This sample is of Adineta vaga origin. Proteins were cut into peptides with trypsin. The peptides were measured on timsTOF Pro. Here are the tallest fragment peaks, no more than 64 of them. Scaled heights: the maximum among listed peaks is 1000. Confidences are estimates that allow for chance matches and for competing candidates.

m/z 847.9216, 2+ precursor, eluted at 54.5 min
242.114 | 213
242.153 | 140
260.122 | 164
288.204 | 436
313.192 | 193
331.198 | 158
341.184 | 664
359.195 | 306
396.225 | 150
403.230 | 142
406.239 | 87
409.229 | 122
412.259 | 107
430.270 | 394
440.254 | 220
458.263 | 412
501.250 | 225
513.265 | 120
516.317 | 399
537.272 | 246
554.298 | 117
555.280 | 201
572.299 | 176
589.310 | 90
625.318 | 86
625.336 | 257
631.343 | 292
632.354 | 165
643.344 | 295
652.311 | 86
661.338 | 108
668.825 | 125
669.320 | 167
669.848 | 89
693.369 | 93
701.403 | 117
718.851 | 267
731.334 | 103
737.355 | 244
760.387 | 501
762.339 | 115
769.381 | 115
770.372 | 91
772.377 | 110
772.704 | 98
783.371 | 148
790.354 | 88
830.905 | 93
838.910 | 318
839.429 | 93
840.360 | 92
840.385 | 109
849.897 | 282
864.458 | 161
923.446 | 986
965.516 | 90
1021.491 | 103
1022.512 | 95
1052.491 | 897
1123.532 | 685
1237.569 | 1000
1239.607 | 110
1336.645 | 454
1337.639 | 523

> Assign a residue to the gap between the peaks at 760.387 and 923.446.
The gap is 163.059, which matches tyrosine (Y), residue mass 163.063.

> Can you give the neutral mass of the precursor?
From (m/z − 1.00728) × 2 we get 1693.829 Da.

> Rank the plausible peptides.
TGTVVNAEYEDLDIR (firm)

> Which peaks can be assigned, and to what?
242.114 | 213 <b3-H2O>
242.153 | 140 <unknown>
260.122 | 164 <b3>
288.204 | 436 <y2>
313.192 | 193 <unknown>
331.198 | 158 <a4>
341.184 | 664 <b4-H2O>
359.195 | 306 <b4>
396.225 | 150 <unknown>
403.230 | 142 <y3>
406.239 | 87 <unknown>
409.229 | 122 <unknown>
412.259 | 107 <unknown>
430.270 | 394 <a5>
440.254 | 220 <b5-H2O>
458.263 | 412 <b5>
501.250 | 225 <unknown>
513.265 | 120 <unknown>
516.317 | 399 <y4>
537.272 | 246 <unknown>
554.298 | 117 <b6-H2O>
555.280 | 201 <b6-NH3>
572.299 | 176 <b6>
589.310 | 90 <unknown>
625.318 | 86 <unknown>
625.336 | 257 <b7-H2O>
631.343 | 292 <y5>
632.354 | 165 <unknown>
643.344 | 295 <b7>
652.311 | 86 <unknown>
661.338 | 108 <unknown>
668.825 | 125 <y11(2+)>
669.320 | 167 <y11(2+) 13C>
669.848 | 89 <unknown>
693.369 | 93 <unknown>
701.403 | 117 <unknown>
718.851 | 267 <unknown>
731.334 | 103 <unknown>
737.355 | 244 <unknown>
760.387 | 501 <y6>
762.339 | 115 <unknown>
769.381 | 115 <unknown>
770.372 | 91 <unknown>
772.377 | 110 <b8>
772.704 | 98 <unknown>
783.371 | 148 <unknown>
790.354 | 88 <unknown>
830.905 | 93 <unknown>
838.910 | 318 <precursor-H2O(2+)>
839.429 | 93 <unknown>
840.360 | 92 <unknown>
840.385 | 109 <unknown>
849.897 | 282 <unknown>
864.458 | 161 <unknown>
923.446 | 986 <y7>
965.516 | 90 <unknown>
1021.491 | 103 <unknown>
1022.512 | 95 <unknown>
1052.491 | 897 <y8>
1123.532 | 685 <y9>
1237.569 | 1000 <y10>
1239.607 | 110 <unknown>
1336.645 | 454 <y11>
1337.639 | 523 <y11 13C>

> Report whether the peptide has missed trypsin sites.
Missed sites: 0.

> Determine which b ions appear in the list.
b3, b4, b5, b6, b7 and b8.

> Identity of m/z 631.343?
The annotation at m/z 631.343 is y5, which stands for the last 5 residues (DLDIR), charge 1+.